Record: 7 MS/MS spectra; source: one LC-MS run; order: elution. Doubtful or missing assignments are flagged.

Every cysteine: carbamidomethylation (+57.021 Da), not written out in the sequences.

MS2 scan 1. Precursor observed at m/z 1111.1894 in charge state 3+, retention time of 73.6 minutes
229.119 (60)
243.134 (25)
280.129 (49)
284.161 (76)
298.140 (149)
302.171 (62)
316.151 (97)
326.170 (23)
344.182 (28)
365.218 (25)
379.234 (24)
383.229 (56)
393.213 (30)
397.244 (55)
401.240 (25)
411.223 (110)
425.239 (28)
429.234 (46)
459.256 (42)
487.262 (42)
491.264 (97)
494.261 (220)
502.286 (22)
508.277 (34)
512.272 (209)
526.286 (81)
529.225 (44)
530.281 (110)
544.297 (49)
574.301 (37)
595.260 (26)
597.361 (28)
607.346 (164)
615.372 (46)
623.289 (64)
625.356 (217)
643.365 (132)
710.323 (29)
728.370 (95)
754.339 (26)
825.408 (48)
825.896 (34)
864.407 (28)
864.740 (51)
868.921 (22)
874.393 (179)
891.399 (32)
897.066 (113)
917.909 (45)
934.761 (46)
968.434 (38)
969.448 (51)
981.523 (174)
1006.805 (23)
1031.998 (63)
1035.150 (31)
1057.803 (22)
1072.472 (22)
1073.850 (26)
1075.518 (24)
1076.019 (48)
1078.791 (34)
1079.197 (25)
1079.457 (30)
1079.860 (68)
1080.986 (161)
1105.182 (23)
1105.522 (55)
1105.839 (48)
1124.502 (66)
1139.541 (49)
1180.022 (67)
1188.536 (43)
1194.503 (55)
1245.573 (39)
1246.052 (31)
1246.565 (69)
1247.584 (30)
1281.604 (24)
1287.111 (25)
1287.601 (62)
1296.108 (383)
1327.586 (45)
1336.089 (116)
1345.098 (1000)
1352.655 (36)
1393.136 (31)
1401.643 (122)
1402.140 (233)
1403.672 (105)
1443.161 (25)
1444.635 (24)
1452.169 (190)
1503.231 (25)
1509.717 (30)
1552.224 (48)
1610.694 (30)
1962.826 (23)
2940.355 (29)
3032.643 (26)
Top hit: EVSITLPTDQSPQTSPGSSSSPS[+79.9663]PRPSGGSPAR [0.99]
Neutral mass: 3330.546 Da
Ions assigned:
mz,ion
487.262,y5+
728.370,y8+
981.523,y10+
491.264,y10++
1245.573,y12+
623.289,y12++
710.323,y14++
874.393,y18++
917.909,y19++
968.434,y20++
1080.986,y22++
1124.502,y23++
1188.536,y24++
1246.052,y25++
1345.098,y27++
1401.643,y28++
1452.169,y29++
1552.224,y31++
1035.150,y31+++
229.119,b2+
316.151,b3+
429.234,b4+
530.281,b5+
643.365,b6+
574.301,y12-H3PO4++
825.408,y18-H3PO4++
868.921,y19-H3PO4++
1031.998,y22-H3PO4++
1072.472,y22-NH3++
1075.518,y23-H3PO4++
1139.541,y24-H3PO4++
1180.022,y24-NH3++
1247.584,y26-H3PO4++
1296.108,y27-H3PO4++
1336.089,y27-H2O++
1352.655,y28-H3PO4++
1393.136,y28-NH3++
1503.231,y31-H3PO4++
298.140,b3-H2O+
411.223,b4-H2O+
512.272,b5-H2O+
625.356,b6-H2O+
1443.161,b29-NH3++
401.240,a4+
502.286,a5+
615.372,a6+
1105.182,p-H2O+++
1105.522,p-NH3+++
284.161,int. SIT-H2O
302.171,int. SIT
529.225,int. PTDQS
1076.019,y23-H3PO4++ isotope
1402.140,y28++ isotope

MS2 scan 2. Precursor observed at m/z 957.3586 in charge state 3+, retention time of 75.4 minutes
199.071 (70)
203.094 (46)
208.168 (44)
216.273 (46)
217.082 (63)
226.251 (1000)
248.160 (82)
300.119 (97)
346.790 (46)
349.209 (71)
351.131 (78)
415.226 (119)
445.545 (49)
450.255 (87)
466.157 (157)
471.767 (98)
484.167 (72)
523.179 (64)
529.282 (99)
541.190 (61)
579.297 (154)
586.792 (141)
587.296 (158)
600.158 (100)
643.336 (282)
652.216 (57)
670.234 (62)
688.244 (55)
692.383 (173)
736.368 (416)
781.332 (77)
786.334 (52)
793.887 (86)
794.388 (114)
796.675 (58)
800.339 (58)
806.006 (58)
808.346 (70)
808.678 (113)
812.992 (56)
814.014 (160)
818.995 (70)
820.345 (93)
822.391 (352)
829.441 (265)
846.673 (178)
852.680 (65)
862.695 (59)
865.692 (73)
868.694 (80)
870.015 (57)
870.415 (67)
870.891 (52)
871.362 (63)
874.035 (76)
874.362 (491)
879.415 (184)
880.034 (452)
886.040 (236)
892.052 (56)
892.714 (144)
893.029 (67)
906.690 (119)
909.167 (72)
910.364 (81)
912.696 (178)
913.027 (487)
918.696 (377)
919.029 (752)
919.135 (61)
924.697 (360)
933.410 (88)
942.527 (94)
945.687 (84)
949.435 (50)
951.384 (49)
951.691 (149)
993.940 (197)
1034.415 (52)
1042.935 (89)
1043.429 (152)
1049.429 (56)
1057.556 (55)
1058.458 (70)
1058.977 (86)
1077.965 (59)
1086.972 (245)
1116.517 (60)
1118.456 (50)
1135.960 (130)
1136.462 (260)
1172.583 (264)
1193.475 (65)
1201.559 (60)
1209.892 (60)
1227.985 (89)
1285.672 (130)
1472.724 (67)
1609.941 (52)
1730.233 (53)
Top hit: ESTS[+79.9663]DGES[+79.9663]CNGDGEIDDLHLETTTK [0.80]; else EST[+79.9663]SDGES[+79.9663]CNGDGEIDDLHLETTTK [0.15]; else ES[+79.9663]TSDGES[+79.9663]CNGDGEIDDLHLETTTK [0.05]
The doubt is over which residue is modified.
Neutral mass: 2869.054 Da
Ions assigned for the leading candidate:
mz,ion
248.160,y2+
349.209,y3+
450.255,y4+
579.297,y5+
692.383,y6+
829.441,y7+
415.226,y7++
942.527,y8+
471.767,y8++
1057.556,y9+
529.282,y9++
1172.583,y10+
586.792,y10++
1285.672,y11+
643.336,y11++
736.368,y13++
793.887,y14++
822.391,y15++
879.415,y16++
1042.935,y18++
1135.960,y20++
1193.475,y21++
217.082,b2+
600.158,b5+
870.415,y16-H2O++
870.891,y16-NH3++
993.940,y18-H3PO4++
1034.415,y18-NH3++
1058.458,y19-H3PO4++
1086.972,y20-H3PO4++
1227.985,y22-H3PO4++
199.071,b2-H2O+
300.119,b3-H2O+
688.244,b7-H3PO4+
924.697,p-H3PO4+++
951.691,p-NH3+++
587.296,y10++ isotope
794.388,y14++ isotope
1043.429,y18++ isotope
1136.462,y20++ isotope

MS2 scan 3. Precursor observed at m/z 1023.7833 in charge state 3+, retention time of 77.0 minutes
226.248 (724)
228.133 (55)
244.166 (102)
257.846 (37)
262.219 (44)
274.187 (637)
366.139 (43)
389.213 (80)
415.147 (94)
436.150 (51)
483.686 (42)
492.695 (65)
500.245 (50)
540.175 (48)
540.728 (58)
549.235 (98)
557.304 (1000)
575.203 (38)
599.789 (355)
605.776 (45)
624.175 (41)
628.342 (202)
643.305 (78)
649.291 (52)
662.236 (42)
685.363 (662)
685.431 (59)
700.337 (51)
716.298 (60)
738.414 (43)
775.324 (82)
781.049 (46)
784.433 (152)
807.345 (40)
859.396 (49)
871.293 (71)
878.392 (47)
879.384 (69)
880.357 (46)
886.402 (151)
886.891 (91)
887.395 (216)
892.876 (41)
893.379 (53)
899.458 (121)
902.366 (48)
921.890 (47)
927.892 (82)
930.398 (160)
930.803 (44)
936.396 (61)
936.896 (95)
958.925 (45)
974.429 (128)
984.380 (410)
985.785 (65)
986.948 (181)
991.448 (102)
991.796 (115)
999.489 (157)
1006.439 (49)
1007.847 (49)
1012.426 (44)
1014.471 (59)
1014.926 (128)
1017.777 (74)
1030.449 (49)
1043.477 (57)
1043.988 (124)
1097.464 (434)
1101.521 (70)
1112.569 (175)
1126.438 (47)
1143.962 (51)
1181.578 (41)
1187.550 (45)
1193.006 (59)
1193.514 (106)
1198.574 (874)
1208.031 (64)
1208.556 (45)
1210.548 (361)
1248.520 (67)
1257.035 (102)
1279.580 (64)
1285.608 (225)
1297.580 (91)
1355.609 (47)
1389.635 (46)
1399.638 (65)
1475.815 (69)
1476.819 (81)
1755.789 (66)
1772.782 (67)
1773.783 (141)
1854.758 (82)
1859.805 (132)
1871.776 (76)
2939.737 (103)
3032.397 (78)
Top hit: SRSDS[+79.9663]SNGLLLSGSDNNSPSDDVGAPADVR [0.30]; else SRSDSS[+79.9663]NGLLLSGSDNNSPSDDVGAPADVR [0.30]; else SRS[+79.9663]DSSNGLLLSGSDNNSPSDDVGAPADVR [0.30]; else S[+79.9663]RSDSSNGLLLSGSDNNSPSDDVGAPADVR [0.10]
The doubt is over which residue is modified.
Organism: Arabidopsis thaliana
Neutral mass: 3068.328 Da
Ions assigned for the leading candidate:
mz,ion
274.187,y2+
389.213,y3+
557.304,y5+
628.342,y6+
685.363,y7+
784.433,y8+
899.458,y9+
1014.471,y10+
1101.521,y11+
1198.574,y12+
599.789,y12++
1285.608,y13+
643.305,y13++
1399.638,y14+
700.337,y14++
1772.782,y18+
886.891,y18++
1859.805,y19+
930.398,y19++
986.948,y20++
1043.477,y21++
871.293,b8+
436.150,b8++
984.380,b9+
492.695,b9++
1097.464,b10+
549.235,b10++
1210.548,b11+
605.776,b11++
1297.580,b12+
649.291,b12++
892.876,b17++
1871.776,b18+
936.396,b18++
1193.006,b23++
1257.035,b25++
921.890,y19-NH3++
716.298,b7-H3PO4+
886.402,b9-H3PO4+
483.686,b9-H2O++
999.489,b10-H3PO4+
500.245,b10-H3PO4++
540.728,b10-NH3++
1112.569,b11-H3PO4+
1193.514,b11-NH3+
1279.580,b12-H2O+
1773.783,b18-H3PO4+
1854.758,b18-NH3+
887.395,b18-H3PO4++
927.892,b18-NH3++
1208.031,b25-H3PO4++
1248.520,b25-NH3++
1017.777,p-H2O+++
228.133,int. VGA
415.147,int. PSDD
893.379,b17++ isotope
936.896,b18++ isotope

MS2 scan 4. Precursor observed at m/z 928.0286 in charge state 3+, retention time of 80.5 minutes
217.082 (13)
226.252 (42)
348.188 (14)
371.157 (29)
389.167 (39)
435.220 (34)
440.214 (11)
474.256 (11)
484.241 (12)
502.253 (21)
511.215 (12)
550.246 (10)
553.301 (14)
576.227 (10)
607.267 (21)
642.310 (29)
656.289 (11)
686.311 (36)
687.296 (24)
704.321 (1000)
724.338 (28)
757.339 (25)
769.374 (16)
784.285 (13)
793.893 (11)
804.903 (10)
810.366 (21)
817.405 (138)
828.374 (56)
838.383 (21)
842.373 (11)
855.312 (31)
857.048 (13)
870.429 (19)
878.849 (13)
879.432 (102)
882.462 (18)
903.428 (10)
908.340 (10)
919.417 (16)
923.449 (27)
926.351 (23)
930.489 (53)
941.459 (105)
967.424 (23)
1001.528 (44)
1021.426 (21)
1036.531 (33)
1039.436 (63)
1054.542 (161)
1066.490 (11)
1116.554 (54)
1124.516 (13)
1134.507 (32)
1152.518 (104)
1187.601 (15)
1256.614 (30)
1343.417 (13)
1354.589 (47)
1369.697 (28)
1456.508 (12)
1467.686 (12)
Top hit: ETENVES[+79.9663]EDDDIMEVENPM[+15.9949]M[+15.9949]VSK [0.55]; else ET[+79.9663]ENVESEDDDIMEVENPM[+15.9949]M[+15.9949]VSK [0.35]
The doubt is over which residue is modified.
Neutral mass: 2781.064 Da
Ions assigned for the leading candidate:
mz,ion
724.338,y6+
838.383,y7+
967.424,y8+
1066.490,y9+
1343.417,b11+
1456.508,b12+
903.428,y8-CH4SO+

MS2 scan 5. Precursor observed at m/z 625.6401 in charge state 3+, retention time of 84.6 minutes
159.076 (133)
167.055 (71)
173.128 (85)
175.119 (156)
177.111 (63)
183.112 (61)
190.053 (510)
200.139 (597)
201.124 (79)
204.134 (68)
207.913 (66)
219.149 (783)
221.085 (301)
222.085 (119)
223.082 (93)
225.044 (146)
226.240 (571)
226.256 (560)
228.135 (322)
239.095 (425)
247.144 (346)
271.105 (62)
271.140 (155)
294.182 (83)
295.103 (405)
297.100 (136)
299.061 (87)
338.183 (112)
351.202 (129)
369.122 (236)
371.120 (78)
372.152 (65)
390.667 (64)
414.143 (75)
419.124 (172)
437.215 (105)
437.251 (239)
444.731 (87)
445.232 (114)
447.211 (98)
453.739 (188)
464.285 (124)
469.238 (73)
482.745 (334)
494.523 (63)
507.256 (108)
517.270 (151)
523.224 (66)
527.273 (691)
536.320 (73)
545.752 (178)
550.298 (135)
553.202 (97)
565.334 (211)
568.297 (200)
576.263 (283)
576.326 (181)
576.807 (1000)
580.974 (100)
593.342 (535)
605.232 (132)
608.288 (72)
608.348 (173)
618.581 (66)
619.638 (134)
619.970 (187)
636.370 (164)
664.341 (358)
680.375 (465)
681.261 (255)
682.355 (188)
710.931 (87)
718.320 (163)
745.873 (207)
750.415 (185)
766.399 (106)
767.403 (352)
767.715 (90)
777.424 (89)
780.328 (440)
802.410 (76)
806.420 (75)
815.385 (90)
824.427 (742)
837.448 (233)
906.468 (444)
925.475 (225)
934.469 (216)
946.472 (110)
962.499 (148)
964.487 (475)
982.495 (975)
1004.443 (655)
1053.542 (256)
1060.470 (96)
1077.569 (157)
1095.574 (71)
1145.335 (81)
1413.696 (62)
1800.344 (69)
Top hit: NLTS[+79.9663]ANVIGTGSSGVVYR [0.75]; else NLT[+79.9663]SANVIGTGSSGVVYR [0.25]
The doubt is over which residue is modified.
Neutral mass: 1873.898 Da
Ions assigned for the leading candidate:
mz,ion
175.119,y1+
338.183,y2+
437.251,y3+
536.320,y4+
593.342,y5+
680.375,y6+
767.403,y7+
824.427,y8+
925.475,y9+
982.495,y10+
1095.574,y11+
228.135,b2+
681.261,b6+
780.328,b7+
806.420,y8-H2O+
964.487,y10-H2O+
482.745,y10-H2O++
1077.569,y11-H2O+
815.385,y16-H2O++
469.238,b5-H3PO4+
682.355,b7-H3PO4+
200.139,a2+
619.638,p-H2O+++
619.970,p-NH3+++

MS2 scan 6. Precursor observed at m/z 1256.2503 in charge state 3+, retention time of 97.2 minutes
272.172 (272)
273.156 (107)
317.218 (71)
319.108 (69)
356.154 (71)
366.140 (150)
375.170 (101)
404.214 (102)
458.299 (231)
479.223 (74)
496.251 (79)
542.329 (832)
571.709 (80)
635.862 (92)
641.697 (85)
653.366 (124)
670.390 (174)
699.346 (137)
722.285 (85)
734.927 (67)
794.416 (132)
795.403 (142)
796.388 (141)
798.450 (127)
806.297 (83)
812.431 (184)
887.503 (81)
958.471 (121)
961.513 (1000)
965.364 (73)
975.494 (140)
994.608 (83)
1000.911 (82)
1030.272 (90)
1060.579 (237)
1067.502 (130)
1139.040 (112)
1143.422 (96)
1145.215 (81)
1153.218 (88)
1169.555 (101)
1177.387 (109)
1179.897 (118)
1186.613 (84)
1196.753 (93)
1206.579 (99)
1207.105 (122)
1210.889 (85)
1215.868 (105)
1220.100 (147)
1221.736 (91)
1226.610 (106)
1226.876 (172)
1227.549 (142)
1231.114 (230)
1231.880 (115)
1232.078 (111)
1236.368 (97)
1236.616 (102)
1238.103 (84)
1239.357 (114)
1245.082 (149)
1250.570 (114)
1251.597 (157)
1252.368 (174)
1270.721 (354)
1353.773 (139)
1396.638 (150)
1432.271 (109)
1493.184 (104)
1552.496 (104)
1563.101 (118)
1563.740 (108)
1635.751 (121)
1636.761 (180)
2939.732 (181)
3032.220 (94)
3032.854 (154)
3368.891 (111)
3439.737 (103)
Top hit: QNASLGQLYGNM[+15.9949]QDVYNQM[+15.9949]QT[+79.9663]PLVYQQPQGLK [0.85]
Neutral mass: 3765.729 Da
Ions assigned:
mz,ion
317.218,y3+
542.329,y5+
670.390,y6+
798.450,y7+
961.513,y8+
1060.579,y9+
1270.721,y11+
635.862,y11++
1396.638,y23++
699.346,b7+
812.431,b8+
975.494,b9+
1635.751,b15+
653.366,y6-NH3+
1353.773,y12-H3PO4+
496.251,b5-H2O+
794.416,b8-H2O+
795.403,b8-NH3+
958.471,b9-NH3+
1250.570,p-NH3+++
319.108,int. GNM[+15.9949]
1636.761,b15+ isotope

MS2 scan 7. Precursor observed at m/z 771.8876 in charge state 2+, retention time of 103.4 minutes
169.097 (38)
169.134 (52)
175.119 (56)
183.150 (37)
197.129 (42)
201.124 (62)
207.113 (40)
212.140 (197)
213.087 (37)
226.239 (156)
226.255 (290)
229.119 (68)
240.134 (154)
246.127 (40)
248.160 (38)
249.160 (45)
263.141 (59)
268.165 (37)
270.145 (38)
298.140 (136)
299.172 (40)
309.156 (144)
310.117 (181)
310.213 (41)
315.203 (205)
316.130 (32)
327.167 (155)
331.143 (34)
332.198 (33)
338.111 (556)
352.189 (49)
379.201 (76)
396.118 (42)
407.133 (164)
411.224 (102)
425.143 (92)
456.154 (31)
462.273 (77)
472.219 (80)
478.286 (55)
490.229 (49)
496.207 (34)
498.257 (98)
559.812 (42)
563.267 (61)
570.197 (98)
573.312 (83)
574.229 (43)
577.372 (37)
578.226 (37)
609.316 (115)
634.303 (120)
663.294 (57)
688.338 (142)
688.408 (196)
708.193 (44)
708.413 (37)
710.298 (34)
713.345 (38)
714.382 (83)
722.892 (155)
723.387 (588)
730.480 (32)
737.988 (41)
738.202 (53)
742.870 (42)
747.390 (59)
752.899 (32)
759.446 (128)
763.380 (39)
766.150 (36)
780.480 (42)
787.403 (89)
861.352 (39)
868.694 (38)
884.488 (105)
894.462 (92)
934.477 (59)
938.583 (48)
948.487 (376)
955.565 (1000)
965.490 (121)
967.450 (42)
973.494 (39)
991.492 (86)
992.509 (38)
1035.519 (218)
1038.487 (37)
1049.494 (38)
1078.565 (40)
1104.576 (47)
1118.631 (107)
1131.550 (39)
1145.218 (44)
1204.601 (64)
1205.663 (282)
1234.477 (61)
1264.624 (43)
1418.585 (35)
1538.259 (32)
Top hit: S[+79.9663]GISYPVAPLVMTK [0.99]
Neutral mass: 1541.761 Da
Ions assigned:
mz,ion
248.160,y2+
379.201,y3+
688.408,y6+
759.446,y7+
955.565,y9+
478.286,y9++
1118.631,y10+
559.812,y10++
1205.663,y11+
338.111,b3+
425.143,b4+
240.134,b3-H3PO4+
327.167,b4-H3PO4+
407.133,b4-H2O+
490.229,b5-H3PO4+
570.197,b5-H2O+
310.117,a3+
722.892,p-H3PO4++
763.380,p-NH3++
268.165,int. PVA
310.213,int. PLV
577.372,int. PVAPLV

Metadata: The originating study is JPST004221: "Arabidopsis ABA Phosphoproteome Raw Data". Sample source (organism): Arabidopsis thaliana. Digestion: trypsin. The fragmentation method was HCD, and the measurements were made on Q Exactive.